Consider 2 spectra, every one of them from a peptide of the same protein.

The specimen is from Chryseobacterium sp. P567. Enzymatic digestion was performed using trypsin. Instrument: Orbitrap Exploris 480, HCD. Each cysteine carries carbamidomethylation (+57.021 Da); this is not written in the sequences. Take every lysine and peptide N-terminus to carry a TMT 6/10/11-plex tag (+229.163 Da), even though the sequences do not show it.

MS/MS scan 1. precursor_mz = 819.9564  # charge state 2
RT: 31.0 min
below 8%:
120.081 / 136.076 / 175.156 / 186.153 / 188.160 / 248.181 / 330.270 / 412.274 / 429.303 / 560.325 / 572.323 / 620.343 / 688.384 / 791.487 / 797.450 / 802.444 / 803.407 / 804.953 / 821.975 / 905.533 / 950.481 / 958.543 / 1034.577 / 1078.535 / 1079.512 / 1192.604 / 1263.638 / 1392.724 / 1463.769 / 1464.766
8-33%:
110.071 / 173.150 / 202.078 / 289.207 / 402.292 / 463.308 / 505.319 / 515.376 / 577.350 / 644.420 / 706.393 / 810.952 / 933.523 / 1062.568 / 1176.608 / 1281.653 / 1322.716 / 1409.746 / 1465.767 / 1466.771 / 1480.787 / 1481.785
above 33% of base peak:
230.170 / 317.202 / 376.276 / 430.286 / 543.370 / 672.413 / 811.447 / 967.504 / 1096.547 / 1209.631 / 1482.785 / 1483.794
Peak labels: [(376.276, "y1+"), (463.308, "y2+"), (577.350, "y3+"), (706.393, "y4+"), (967.504, "y6+"), (1096.547, "y7+"), (1209.631, "y8+"), (1322.716, "y9+"), (317.202, "b1+"), (430.286, "b2+"), (543.370, "b3+"), (672.413, "b4+"), (933.523, "b6+"), (1062.568, "b7+"), (1176.608, "b8+"), (1263.638, "b9+"), (560.325, "y3-NH3+"), (688.384, "y4-H2O+"), (803.407, "y5-NH3+"), (950.481, "y6-NH3+"), (1078.535, "y7-H2O+"), (1079.512, "y7-NH3+"), (1192.604, "y8-NH3+"), (412.274, "b2-H2O+"), (289.207, "a1+"), (402.292, "a2+"), (515.376, "a3+"), (644.420, "a4+"), (905.533, "a6+"), (1034.577, "a7+"), (810.952, "p-H2O++"), (811.447, "p-NH3++"), (120.081, "F immonium"), (230.170, "intact tag")]
Best hit: SIIEFNENSK - high, 99%

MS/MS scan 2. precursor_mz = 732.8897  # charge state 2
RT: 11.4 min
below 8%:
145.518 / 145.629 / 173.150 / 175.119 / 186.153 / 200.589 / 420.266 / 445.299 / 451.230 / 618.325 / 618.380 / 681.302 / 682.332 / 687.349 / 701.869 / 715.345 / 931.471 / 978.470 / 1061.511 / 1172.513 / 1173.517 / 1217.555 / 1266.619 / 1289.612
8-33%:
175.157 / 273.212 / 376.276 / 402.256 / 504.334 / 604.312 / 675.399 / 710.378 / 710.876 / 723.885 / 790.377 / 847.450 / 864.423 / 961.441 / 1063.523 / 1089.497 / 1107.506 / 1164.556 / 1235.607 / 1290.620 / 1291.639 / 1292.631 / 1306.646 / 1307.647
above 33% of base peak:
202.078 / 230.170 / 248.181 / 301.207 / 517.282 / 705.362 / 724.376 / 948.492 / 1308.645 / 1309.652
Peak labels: [(376.276, "y1+"), (504.334, "y2+"), (618.380, "y3+"), (675.399, "y4+"), (847.450, "y6+"), (948.492, "y7+"), (1063.523, "y8+"), (301.207, "b1+"), (402.256, "b2+"), (517.282, "b3+"), (618.325, "b4+"), (790.377, "b6+"), (961.441, "b8+"), (1089.497, "b9+"), (931.471, "y7-NH3+"), (715.345, "b5-H2O+"), (273.212, "a1+"), (1061.511, "a9+"), (723.885, "p-H2O++"), (724.376, "p-NH3++"), (230.170, "intact tag")]
Best hit: ATDTDGGNQK - high, 99%

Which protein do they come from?
S9 family peptidase (EU348_09810, A0A411DM74, Chryseobacterium indologenes).

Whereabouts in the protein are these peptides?
ATDTDGGNQK (139-148), SIIEFNENSK (255-264).

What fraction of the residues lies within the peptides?
Residue count: 20 covered of 667 total (3%).